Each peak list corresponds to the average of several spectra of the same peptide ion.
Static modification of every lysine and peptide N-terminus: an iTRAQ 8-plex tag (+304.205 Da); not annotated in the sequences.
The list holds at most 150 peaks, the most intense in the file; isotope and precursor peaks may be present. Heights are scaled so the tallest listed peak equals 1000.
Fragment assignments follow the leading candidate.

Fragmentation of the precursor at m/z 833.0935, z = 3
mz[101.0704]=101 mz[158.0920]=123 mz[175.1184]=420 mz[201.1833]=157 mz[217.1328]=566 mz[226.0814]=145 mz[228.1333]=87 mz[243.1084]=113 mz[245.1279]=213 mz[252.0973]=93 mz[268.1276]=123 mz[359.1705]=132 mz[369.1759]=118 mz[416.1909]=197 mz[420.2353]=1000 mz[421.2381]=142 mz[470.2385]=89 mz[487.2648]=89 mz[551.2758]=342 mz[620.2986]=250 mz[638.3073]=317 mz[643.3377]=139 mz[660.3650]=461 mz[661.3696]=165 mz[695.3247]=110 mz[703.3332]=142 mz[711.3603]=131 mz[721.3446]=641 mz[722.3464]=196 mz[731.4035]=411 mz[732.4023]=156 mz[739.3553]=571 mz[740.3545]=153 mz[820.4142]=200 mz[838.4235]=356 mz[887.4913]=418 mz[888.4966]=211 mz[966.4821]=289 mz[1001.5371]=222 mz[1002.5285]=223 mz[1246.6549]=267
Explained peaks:
- Imm-Q, 101.0704
- y(1)-NH3, 158.0920
- y(1), 175.1184
- int. PF-CO, 217.1328
- int. VQ, 228.1333
- int. QN, 243.1084
- int. PF, 245.1279
- int. PFN, 359.1705
- int. PFNG, 416.1909
- b(1), 420.2353
- b(1) iso1, 421.2381
- b(2), 551.2758
- b(3)-H2O, 620.2986
- b(3), 638.3073
- y(6)-NH3, 643.3377
- y(6), 660.3650
- y(6) iso1, 661.3696
- a(4), 711.3603
- b(4)-H2O, 721.3446
- b(4)-H2O iso1, 722.3464
- y(7), 731.4035
- y(7) iso1, 732.4023
- b(4), 739.3553
- b(4) iso1, 740.3545
- b(5)-H2O, 820.4142
- b(5), 838.4235
- y(9), 887.4913
- y(9) iso1, 888.4966
- b(6), 966.4821
- y(10), 1001.5371
- y(10) iso1, 1002.5285
Possible peptides:
* DMSTVQNATPFNGVAPSTTVR | 99%
PTMs: only the fixed ones
Calculated mass: 2496.2585 Da
Explained intensity: 87%
From protein: Nitrilase 1 (NIT1, P32961)
Position in protein: 6-26

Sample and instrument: Source species: Arabidopsis thaliana. The fragments were produced by HCD.